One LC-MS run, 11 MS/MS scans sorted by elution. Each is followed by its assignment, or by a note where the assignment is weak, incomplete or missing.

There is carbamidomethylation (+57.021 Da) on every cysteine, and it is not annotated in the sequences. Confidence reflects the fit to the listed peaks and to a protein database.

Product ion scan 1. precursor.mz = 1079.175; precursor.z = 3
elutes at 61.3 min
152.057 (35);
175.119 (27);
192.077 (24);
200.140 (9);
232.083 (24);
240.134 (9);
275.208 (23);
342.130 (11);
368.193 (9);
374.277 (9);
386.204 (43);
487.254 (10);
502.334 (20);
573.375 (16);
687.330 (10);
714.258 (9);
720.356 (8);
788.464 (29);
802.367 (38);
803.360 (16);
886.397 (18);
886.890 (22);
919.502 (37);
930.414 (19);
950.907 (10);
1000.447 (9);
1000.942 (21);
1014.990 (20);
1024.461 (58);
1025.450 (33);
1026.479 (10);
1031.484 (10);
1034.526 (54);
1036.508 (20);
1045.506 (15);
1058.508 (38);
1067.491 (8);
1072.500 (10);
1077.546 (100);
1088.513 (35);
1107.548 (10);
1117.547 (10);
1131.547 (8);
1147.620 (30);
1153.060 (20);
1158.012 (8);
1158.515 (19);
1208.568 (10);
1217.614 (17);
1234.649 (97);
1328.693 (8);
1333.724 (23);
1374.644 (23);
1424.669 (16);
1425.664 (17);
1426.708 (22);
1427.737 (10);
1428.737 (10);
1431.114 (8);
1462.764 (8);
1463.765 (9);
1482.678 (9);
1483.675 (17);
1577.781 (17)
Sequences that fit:
* AAKDTAEDQKPEDQEDEVSLDMSQAQVKK with an M+2 precursor (prob. 99%)
Modified residues: none | From protein: RNA polymerase sigma factor RpoD (rpoD, Q5LSL7)
Explained peaks: 275.21 = y2 +KK; 374.28 = y3 +V; 502.33 = y4 +Q; 573.38 = y5 +A; 788.46 = y7 +SQ; 919.50 = y8 +M; 1034.53 = y9 +D; 1147.62 = y10 +L; 1234.65 = y11 +S; 1333.72 = y12 +V; 1462.76 = y13 +E; 1577.78 = y14 +D; 1088.51 = y19^2; 1424.67 = y25^2; 386.20 = b4; 487.25 = b5 +T; 687.33 = b7 +AE; 802.37 = b8 +D; 930.41 = b9 +Q; 1058.51 = b10 +K; 886.40 = b16^2; 950.91 = b17^2 +E; 1000.45 = b18^2 +V; 1158.01 = b21^2 +SLD; 1217.61 = y11-NH3; 1031.48 = y18-NH3^2; 368.19 = b4-H2O; 1072.50 = p-H2O^3; 200.14 = int(AK); 342.13 = int(PED); 714.26 = int(PEDQED); 1000.94 = b18^2 M+1; 1158.52 = b21^2 M+1; 1463.77 = y13 M+1

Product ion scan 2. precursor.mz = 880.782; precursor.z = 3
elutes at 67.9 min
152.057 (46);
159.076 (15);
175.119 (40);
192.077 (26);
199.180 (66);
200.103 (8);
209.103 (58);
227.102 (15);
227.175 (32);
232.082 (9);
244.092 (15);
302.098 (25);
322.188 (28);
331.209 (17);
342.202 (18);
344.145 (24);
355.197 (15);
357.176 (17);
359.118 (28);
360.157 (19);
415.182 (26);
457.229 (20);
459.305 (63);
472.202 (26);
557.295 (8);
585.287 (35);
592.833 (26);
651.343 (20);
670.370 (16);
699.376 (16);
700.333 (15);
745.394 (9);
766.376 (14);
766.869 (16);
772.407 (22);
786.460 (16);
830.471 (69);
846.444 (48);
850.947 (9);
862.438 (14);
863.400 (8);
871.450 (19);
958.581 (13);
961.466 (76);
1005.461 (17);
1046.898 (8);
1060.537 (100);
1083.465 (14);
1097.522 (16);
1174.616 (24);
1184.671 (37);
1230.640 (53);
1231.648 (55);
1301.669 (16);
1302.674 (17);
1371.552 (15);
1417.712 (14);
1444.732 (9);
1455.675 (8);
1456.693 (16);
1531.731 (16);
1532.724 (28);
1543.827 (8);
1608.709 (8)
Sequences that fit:
* AHITCNKN(deam)GVPFDPEKPTVTSGIR with an M+1 precursor (prob. 80%)
* AHITCN(deam)KNGVPFDPEKPTVTSGIR with an M+1 precursor (prob. 10%)
From protein: Serine hydroxymethyltransferase (glyA1, Q5LPA8)
Explained peaks, taking the likeliest candidate: 175.12 = y1 +R; 830.47 = y8; 958.58 = y9 +K; 1184.67 = y11 +PE; 592.83 = y11^2; 1543.83 = y14 +PFD; 772.41 = y14^2; 209.10 = b2 +AH; 322.19 = b3 +I; 1455.68 = b13

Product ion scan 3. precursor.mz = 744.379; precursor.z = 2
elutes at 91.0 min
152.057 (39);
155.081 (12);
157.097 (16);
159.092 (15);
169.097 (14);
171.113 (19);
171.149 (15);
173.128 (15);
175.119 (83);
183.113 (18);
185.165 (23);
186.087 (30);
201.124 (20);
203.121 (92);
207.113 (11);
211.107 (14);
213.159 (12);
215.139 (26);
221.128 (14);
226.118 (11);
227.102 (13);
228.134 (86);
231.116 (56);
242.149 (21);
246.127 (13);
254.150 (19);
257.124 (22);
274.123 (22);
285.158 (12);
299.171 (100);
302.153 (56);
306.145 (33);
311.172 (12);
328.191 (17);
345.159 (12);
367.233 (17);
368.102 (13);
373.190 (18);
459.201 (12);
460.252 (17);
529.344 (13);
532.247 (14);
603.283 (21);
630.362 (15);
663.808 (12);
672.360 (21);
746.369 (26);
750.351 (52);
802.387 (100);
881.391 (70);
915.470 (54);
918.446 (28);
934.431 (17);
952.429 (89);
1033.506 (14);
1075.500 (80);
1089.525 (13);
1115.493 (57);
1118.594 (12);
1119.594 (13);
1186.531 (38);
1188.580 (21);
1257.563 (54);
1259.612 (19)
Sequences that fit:
* LNALCLGPGMGVER with an M+1 precursor (prob. 99%)
Modified residues: only the fixed ones | From protein: Bifunctional NAD(P)H-hydrate repair enzyme (nnrD, Q5LR39)
Explained peaks: 175.12 = y1 +R; 460.25 = y4 +GVE; 373.19 = y7^2 +PGM; 802.39 = y8 +G; 915.47 = y9 +L; 1075.50 = y10 +C; 1188.58 = y11 +L; 1259.61 = y12 +A; 228.13 = b2 +LN; 299.17 = b3 +A; 211.11 = b2-NH3; 345.16 = int(ALC); 459.20 = int(NALC)

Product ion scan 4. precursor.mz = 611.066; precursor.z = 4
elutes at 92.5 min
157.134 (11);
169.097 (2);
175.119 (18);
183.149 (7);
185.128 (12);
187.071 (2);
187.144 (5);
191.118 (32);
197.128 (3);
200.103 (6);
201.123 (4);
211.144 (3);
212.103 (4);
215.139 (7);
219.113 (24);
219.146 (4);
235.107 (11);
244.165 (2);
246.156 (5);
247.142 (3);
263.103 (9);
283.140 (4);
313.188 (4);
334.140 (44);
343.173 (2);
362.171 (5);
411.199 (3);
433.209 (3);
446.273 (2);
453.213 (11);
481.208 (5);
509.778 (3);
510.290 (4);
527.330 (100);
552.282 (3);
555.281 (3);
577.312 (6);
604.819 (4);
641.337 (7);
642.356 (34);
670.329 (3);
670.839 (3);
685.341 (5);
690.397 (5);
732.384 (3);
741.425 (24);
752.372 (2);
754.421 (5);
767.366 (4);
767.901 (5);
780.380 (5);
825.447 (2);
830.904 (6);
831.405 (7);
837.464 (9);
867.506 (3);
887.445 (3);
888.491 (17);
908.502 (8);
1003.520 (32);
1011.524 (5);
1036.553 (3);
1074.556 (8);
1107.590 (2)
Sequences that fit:
* ALAPNAQITGYMVQMGPHRIDR with an M+2 precursor (prob. 90%)
Modified residues: none | From protein: Chorismate synthase (aroC, Q5LX60)
Explained peaks: 175.12 = y1 +R; 555.28 = y9^2; 604.82 = y10^2 +V; 670.33 = y11^2 +M; 780.38 = y13^2 +GY; 830.90 = y14^2 +T; 887.45 = y15^2 +I; 752.37 = y20^3; 185.13 = b2 +AL; 157.13 = a2; 831.41 = y14^2 M+1

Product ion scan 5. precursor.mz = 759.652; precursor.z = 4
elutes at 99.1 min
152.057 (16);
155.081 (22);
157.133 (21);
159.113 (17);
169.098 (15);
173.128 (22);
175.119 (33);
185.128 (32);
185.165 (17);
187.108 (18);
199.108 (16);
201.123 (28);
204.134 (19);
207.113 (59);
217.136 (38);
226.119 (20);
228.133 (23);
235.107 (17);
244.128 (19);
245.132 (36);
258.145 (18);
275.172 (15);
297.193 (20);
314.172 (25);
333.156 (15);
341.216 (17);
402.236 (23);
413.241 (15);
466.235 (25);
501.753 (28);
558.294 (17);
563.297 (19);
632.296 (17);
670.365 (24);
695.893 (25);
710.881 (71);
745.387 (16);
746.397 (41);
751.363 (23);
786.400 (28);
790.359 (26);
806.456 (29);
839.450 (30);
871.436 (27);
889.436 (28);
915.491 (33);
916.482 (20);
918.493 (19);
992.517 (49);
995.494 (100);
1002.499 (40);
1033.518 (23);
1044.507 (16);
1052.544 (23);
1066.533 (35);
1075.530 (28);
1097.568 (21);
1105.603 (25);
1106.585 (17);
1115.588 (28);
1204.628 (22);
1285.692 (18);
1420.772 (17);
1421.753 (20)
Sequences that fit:
* SFGPVQANKDISISVAPGTIHGIIGENGAGK with an M+1 precursor (prob. 80%)
* SFGPVQAN(deam)KDISISVAPGTIHGIIGENGAGK (prob. 5%)
From protein: Sugar ABC transporter, ATP-binding protein (SPO0378, Q5LXG3)
Explained peaks, taking the likeliest candidate: 204.13 = y2 +GK; 275.17 = y3 +A; 632.30 = y7; 745.39 = y8 +I; 915.49 = y10 +GI; 1052.54 = y11 +H; 1420.77 = y15; 710.88 = y15^2; 746.40 = y16^2 +A; 839.45 = y18^2 +SV; 235.11 = b2 +SF; 1044.51 = b10; 187.11 = y2-NH3; 258.15 = y3-NH3; 670.37 = b13-H2O^2; 207.11 = a2; 226.12 = int(APG); 341.22 = int(GIIG); 413.24 = int(IIGE); 563.30 = int(PGTIHG)

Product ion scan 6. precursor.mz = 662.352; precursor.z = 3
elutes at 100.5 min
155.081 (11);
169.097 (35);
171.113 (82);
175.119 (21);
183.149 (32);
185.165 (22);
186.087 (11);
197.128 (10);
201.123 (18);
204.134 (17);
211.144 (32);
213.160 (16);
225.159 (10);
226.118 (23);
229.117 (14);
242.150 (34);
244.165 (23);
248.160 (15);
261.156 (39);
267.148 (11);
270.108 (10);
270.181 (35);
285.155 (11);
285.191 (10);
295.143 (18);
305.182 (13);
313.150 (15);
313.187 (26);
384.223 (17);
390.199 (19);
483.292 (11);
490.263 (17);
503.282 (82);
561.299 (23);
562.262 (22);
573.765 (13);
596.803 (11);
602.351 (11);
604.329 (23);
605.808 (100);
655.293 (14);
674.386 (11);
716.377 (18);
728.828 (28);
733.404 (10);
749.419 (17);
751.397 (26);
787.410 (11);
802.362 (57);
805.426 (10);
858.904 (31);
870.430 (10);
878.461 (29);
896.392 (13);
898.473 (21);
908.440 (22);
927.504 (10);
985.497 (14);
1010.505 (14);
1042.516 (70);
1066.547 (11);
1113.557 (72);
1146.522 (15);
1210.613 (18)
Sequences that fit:
* EAVERLDGPVLMLAGAGTGK with an M+1 precursor (prob. 85%)
Modified residues: none | From protein: DNA 3'-5' helicase (SPO1174, Q5LU84)
Explained peaks: 204.13 = y2 +GK; 305.18 = y3 +T; 490.26 = y6 +GAG; 561.30 = y7 +A; 674.39 = y8 +L; 805.43 = y9 +M; 870.43 = b8; 1066.55 = b10 +PV; 787.41 = y9-H2O

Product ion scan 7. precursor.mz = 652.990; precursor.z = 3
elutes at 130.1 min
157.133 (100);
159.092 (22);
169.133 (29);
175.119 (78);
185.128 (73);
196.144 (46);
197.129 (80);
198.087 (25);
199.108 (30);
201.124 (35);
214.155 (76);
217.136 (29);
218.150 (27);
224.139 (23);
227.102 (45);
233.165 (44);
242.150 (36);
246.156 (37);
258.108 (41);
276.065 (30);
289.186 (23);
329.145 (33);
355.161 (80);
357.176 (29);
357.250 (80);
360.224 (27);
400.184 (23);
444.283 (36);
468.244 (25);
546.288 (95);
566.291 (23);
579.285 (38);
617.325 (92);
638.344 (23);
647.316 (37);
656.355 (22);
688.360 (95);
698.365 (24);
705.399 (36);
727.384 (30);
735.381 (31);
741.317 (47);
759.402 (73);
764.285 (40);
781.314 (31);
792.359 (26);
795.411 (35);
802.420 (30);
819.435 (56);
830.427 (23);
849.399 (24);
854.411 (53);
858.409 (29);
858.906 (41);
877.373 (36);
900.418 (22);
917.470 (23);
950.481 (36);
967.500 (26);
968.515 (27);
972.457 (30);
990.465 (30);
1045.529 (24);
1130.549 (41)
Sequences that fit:
* QICDLELLMNGGFSPLK + a sodium ion in place of a proton (+21.982 Da) (site open) (prob. 40%)
Explained peaks: 357.25 = y3 +PLK; 444.28 = y4 +S; 705.40 = y7 +GGF; 819.44 = y8 +N; 950.48 = y9 +M; 858.41 = y15^2; 242.15 = b2 +QI; 781.31 = b6; 688.36 = y7-NH3; 802.42 = y8-NH3; 849.40 = y15-H2O^2; 224.14 = b2-H2O; 764.29 = b6-NH3; 877.37 = b7-NH3; 990.47 = b8-NH3; 214.16 = a2; 647.32 = p-NH3^3; 858.91 = y15^2 M+1

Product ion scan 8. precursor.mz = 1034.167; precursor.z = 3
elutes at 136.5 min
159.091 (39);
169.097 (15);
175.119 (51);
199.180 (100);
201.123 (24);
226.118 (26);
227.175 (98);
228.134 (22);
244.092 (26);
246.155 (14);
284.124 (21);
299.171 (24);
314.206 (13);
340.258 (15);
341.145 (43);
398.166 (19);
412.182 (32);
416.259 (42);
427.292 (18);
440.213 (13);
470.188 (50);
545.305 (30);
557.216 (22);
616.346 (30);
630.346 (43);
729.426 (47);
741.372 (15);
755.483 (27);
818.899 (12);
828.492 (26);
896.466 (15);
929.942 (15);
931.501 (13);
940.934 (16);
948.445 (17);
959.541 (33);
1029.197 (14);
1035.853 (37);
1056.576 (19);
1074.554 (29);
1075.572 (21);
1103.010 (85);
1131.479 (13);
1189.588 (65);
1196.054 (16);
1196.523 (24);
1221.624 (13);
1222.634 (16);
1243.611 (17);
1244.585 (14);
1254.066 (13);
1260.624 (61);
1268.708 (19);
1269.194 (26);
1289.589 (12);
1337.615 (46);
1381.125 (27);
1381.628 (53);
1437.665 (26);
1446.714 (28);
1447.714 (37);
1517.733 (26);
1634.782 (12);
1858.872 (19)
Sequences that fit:
* LIISPADADPVEPQDAWADDMVLAEGLAR + a sodium ion in place of a proton (+21.982 Da) (site open) (prob. 90%)
From protein: Oxidoreductase, FAD-binding protein (SPO0642, Q5LVQ8)
Explained peaks: 175.12 = y1 +R; 246.16 = y2 +A; 416.26 = y4 +GL; 545.31 = y5 +E; 616.35 = y6 +A; 729.43 = y7 +L; 828.49 = y8 +V; 959.54 = y9 +M; 1074.55 = y10 +D; 1189.59 = y11 +D; 1260.62 = y12 +A; 1446.71 = y13 +W; 1517.73 = y14 +A; 1103.01 = y20^2; 1196.05 = y22^2 +AD; 1337.62 = y25^2 +PAD; 1381.13 = y26^2 +S; 1437.67 = y27^2 +I; 227.18 = b2 +LI; 340.26 = b3 +I; 427.29 = b4 +S; 896.47 = b9; 1243.61 = b12 +PVE(na); 199.18 = a2; 169.10 = int(PA); 201.12 = int(IS); 226.12 = int(PQ); 244.09 = int(QD); 284.12 = int(PAD); 314.21 = int(IIS); 341.15 = int(PQD); 412.18 = int(PQDA); 470.19 = int(PADAD); 159.09 = Imm-W; 1381.63 = y26^2 M+1; 1447.71 = y13 M+1

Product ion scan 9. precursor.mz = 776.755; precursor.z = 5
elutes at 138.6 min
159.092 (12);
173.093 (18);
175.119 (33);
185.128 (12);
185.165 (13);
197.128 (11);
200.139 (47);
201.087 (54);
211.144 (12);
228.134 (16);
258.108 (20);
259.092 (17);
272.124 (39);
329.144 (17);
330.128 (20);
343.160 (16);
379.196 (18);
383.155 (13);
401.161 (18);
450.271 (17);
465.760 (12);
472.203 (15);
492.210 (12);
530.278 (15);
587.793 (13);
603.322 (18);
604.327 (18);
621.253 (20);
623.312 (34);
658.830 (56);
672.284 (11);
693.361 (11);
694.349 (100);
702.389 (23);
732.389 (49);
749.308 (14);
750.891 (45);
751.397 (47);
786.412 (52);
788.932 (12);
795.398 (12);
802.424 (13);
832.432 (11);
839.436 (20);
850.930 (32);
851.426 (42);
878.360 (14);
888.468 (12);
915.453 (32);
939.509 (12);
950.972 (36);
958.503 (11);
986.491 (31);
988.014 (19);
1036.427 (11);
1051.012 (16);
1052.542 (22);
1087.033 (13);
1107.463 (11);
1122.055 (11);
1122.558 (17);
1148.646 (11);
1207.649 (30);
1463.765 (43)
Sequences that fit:
* AGEAYEGAESAAEEAAEAAEAAEEALAAADELRGETQAR with an M+1 precursor (prob. 99%)
Modified residues: none | From protein: Chromosome partition protein Smc (smc, Q5LNH7)
Explained peaks: 175.12 = y1 +R; 465.76 = y8^2; 530.28 = y9^2 +E; 587.79 = y10^2 +D; 623.31 = y11^2 +A; 658.83 = y12^2 +A; 694.35 = y13^2 +A; 750.89 = y14^2 +L; 786.41 = y15^2 +A; 850.93 = y16^2 +E; 915.45 = y17^2 +E; 950.97 = y18^2 +A; 986.49 = y19^2 +A; 1051.01 = y20^2 +E; 1122.06 = y22^2 +AA; 258.11 = b3 +AGE; 329.14 = b4 +A; 492.21 = b5 +Y; 621.25 = b6 +E; 749.31 = b8 +GA; 878.36 = b9 +E; 1036.43 = b11 +SA; 1107.46 = b12 +A; 173.09 = int(EA-CO); 185.13 = int(AL); 201.09 = int(EA); 259.09 = int(EE); 272.12 = int(AAE); 330.13 = int(AEE); 343.16 = int(AAEA); 751.40 = y14^2 M+1; 851.43 = y16^2 M+1; 1122.56 = y22^2 M+1

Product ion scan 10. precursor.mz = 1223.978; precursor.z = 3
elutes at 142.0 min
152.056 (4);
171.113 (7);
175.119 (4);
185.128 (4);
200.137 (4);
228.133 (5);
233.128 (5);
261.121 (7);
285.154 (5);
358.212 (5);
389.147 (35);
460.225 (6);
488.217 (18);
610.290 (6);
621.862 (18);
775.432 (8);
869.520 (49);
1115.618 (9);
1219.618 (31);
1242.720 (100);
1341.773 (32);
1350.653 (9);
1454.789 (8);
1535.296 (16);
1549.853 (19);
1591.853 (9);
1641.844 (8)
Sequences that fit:
* MEQVLGDIDKVILDGEGSGSQGVVPYLPLNELRK with an M+1 precursor (prob. 25%)
* MEQVLGDIDKVILDGEGSGSQ(deam)GVVPYLPLNELRK (prob. 20%)
* MEQVLGDIDKVILDSDGAGSQGVVPYLPLNELRK with an M+1 precursor (prob. 10%)
Explained peaks, taking the likeliest candidate: 869.52 = y7; 1242.72 = y10 +PYL; 621.86 = y10^2; 1341.77 = y11 +V; 389.15 = b3 +MEQ; 488.22 = b4 +V; 1454.79 = b13; 200.14 = y3-NH3^2; 171.11 = int(LG); 228.13 = int(QV); 233.13 = int(PY-CO); 261.12 = int(PY); 285.15 = int(QGV)

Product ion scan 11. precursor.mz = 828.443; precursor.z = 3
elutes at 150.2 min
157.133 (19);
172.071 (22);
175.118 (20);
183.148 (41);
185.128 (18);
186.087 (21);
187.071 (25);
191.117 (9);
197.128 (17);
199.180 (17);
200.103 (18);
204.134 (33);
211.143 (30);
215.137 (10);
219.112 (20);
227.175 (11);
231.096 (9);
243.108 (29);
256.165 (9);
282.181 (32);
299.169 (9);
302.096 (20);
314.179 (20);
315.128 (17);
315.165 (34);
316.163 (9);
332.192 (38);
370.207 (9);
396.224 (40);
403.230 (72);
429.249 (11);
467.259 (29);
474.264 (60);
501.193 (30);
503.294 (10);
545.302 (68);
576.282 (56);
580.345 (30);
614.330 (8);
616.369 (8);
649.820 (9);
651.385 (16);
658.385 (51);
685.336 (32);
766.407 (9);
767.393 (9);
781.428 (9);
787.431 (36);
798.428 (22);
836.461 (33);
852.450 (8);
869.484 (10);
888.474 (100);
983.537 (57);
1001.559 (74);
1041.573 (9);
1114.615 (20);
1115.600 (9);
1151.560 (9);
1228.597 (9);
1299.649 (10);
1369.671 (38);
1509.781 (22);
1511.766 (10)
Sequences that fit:
* GNAIAINAFVPLANMFGYINTLR with an M+3 precursor (prob. 80%)
* GNAIAIN(deam)AFVPLANMFGYINTLR with an M+2 precursor (prob. 5%)
From protein: Elongation factor G (fusA, Q5LMR4)
Explained peaks, taking the likeliest candidate: 175.12 = y1 +R; 503.29 = y4 +NTL; 616.37 = y5 +I; 836.46 = y7 +GY; 983.54 = y8 +F; 1228.60 = y10 +NM; 1299.65 = y11 +A; 1509.78 = y13 +PL; 172.07 = b2 +GN; 243.11 = b3 +A

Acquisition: The study's record names Alteromonas macleodii and Ruegeria pomeroyi DSS-3. Recorded for this sample: strain: DSS-3; material: cells; medium: glucose + acetate. enzyme=trypsin. Recorded on Orbitrap Fusion.